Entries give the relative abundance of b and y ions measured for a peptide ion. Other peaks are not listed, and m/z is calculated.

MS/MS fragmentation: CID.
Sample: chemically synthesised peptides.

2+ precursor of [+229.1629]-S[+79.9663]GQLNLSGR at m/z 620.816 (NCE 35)
175.12|0.01 (y1)
232.14|0.08 (y2)
319.17|0.17 (y3)
397.17|0.46 (b1)
432.26|0.23 (y4)
454.19|0.03 (b2)
546.30|0.35 (y5)
582.25|0.30 (b3)
659.38|0.30 (y6)
695.33|0.19 (b4)
787.44|0.11 (y7)
809.38|0.27 (b5)
844.46|1.00 (y8)
922.46|0.25 (b6)
1066.51|0.06 (b8)

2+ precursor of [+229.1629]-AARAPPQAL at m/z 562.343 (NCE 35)
203.14|0.05 (y2)
300.19|0.02 (b4(2+))
301.21|0.10 (b1)
348.72|0.05 (b5(2+))
372.24|0.07 (b2)
376.72|0.02 (y7(2+))
397.25|0.14 (b6(2+))
412.24|0.07 (y8(2+))
428.25|0.13 (y4)
461.28|0.83 (b7(2+))
496.80|0.57 (b8(2+))
525.30|1.00 (y5)
528.35|0.43 (b3)
596.34|0.07 (y6)
599.38|0.28 (b4)
696.44|0.03 (b5)
752.44|0.05 (y7)
823.48|0.17 (y8)
921.55|0.11 (b7)
992.58|0.03 (b8)

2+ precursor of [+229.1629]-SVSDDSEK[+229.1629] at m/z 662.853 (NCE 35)
317.20|0.10 (b1)
376.28|0.30 (y1)
416.27|0.11 (b2)
455.22|0.01 (y6(2+))
503.30|0.09 (b3)
504.76|0.06 (y7(2+))
505.32|0.10 (y2)
592.35|1.00 (y3)
618.33|0.69 (b4)
707.38|0.57 (y4)
733.36|0.85 (b5)
820.39|0.01 (b6)
822.40|0.10 (y5)
909.44|0.36 (y6)
949.43|0.21 (b7)
1008.50|0.19 (y7)

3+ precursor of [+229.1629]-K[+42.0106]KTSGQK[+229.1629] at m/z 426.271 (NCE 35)
188.64|0.04 (y1(2+))
200.64|0.02 (b1(2+))
252.67|0.11 (y2(2+))
264.69|0.24 (b2(2+))
281.18|0.08 (y3(2+))
315.21|0.77 (b3(2+))
324.70|0.13 (y4(2+))
358.73|0.45 (b4(2+))
375.22|0.29 (y5(2+))
376.28|0.86 (y1)
387.24|0.28 (b5(2+))
400.28|0.09 (b1)
439.27|0.02 (y6(2+))
451.27|0.41 (b6(2+))
504.33|0.44 (y2)
528.37|0.63 (b2)
561.36|1.00 (y3)
629.42|0.11 (b3)
648.39|0.28 (y4)
716.45|0.05 (b4)
749.44|0.09 (y5)
773.47|0.04 (b5)

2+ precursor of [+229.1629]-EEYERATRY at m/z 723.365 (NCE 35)
359.21|0.11 (b1)
468.73|0.03 (b5(2+))
479.74|0.03 (y7(2+))
488.26|0.15 (b2)
510.27|0.06 (y4)
544.26|0.18 (y8(2+))
554.78|0.06 (b7(2+))
632.83|1.00 (b8(2+))
651.32|0.05 (b3)
666.37|0.15 (y5)
780.36|0.29 (b4)
795.41|0.02 (y6)
936.46|0.05 (b5)
958.47|0.08 (y7)
1087.52|0.05 (y8)
1108.55|0.05 (b7)

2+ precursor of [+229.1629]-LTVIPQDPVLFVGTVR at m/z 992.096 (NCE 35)
343.25|0.09 (b1)
432.26|0.02 (y4)
444.30|0.21 (b2)
445.78|0.03 (y8(2+))
531.32|0.02 (y5)
543.37|0.47 (b3)
656.45|0.67 (b4)
664.37|0.01 (y12(2+))
678.39|0.03 (y6)
791.48|0.02 (y7)
881.57|0.02 (b6)
996.59|0.30 (b7)
1102.63|0.04 (y10)
1192.71|0.01 (b9)
1230.68|0.02 (y11)
1305.80|0.02 (b10)
1327.74|1.00 (y12)
1440.82|0.15 (y13)
1452.87|0.01 (b11)
1539.89|0.05 (y14)
1640.94|0.08 (y15)

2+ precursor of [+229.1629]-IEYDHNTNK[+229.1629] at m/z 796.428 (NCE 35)
343.25|0.04 (b1)
376.28|0.53 (y1)
444.23|0.14 (b5(2+))
472.30|0.59 (b2)
490.32|0.16 (y2)
501.25|0.02 (b6(2+))
551.77|0.07 (b7(2+))
560.78|0.04 (y7(2+))
591.37|0.03 (y3)
608.79|0.11 (b8(2+))
625.30|0.02 (y8(2+))
635.36|0.05 (b3)
705.41|0.22 (y4)
750.39|0.13 (b4)
842.47|0.02 (y5)
887.45|0.07 (b5)
1001.49|0.02 (b6)
1102.54|0.50 (b7)
1120.56|1.00 (y7)
1216.58|0.19 (b8)
1249.60|0.14 (y8)